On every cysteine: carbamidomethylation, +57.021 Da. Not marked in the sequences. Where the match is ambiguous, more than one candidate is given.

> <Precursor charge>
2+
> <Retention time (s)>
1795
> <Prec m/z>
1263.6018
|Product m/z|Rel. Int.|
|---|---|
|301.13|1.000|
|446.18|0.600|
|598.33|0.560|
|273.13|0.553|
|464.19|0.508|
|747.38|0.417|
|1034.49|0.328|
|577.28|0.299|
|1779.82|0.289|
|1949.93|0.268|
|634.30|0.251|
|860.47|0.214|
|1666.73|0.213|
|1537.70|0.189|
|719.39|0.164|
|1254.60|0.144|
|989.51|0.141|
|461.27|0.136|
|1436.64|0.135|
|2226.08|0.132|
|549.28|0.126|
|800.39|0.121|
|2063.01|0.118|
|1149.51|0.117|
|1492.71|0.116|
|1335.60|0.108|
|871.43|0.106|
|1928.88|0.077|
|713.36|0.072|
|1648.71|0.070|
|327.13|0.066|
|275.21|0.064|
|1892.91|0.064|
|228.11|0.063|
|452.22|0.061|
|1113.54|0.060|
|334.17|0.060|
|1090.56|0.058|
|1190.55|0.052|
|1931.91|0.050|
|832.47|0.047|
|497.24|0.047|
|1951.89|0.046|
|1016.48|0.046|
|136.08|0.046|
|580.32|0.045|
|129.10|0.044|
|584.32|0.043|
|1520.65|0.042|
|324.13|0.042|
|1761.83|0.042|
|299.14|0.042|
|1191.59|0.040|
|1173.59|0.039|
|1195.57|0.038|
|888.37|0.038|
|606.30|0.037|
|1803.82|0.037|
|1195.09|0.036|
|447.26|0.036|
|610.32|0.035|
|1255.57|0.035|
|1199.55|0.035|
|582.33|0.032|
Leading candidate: HYYIGIIETTWDYASDHGEKK
Estimated confidence: 0.99
Modified residues: none
Elemental formula: C116H164N28O36
Theoretical neutral mass: 2525.1863 Da
Mass error: +1.1 ppm
Backbone bonds with an ion: 18 of 20
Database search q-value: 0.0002
From protein: Ceruloplasmin (CP, P00450)
Neutral mass: 2525.189 Da
Explained peaks: 301.13 b2, 446.18 b3-H2O, 598.33 y5, 273.13 a2, 464.19 b3, 747.38 b6, 1034.49 y9, 577.28 b4, 1779.82 y15, 1949.93 y17, 634.30 b5, 860.47 b7, 1666.73 y14, 1537.70 y13, 719.39 a6, 1254.60 parent-H2O^2+, 989.51 b8, 461.27 y4, 1436.64 y12, 2226.08 y19, 549.28 a4, 800.39 y7, 2063.01 y18, 1149.51 y10, 1492.71 b12, 1335.60 y11, 871.43 y8, 1928.88 b16, 713.36 y6, 1648.71 y14-H2O, 327.13 YY internal, 275.21 y2, 1892.91 y16, 452.22 HGEK internal, 1113.54 y19^2+, 334.17 YIG internal, 1090.56 b9, 1190.55 b20^2+, 1931.91 y17-H2O, 832.47 a7, 497.24 YYIG internal, 1016.48 y9-H2O, 136.08 immonium Y, 580.32 y5-H2O, 129.10 y1-H2O, 1520.65 y13-NH3, 324.13 HGE internal, 299.14 YY-CO internal, 1173.59 b10-H2O, 606.30 a5, 447.26 YIGI internal

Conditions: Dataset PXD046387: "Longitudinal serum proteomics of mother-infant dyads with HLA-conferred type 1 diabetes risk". Organism of origin: Homo sapiens. Experimental condition: material: serum; clinical group: HLA-conferred type 1 diabetes risk; time: time of delivery. Enzyme: trypsin. Tandem mass spectra were obtained on Q Exactive HF by means of HCD fragmentation.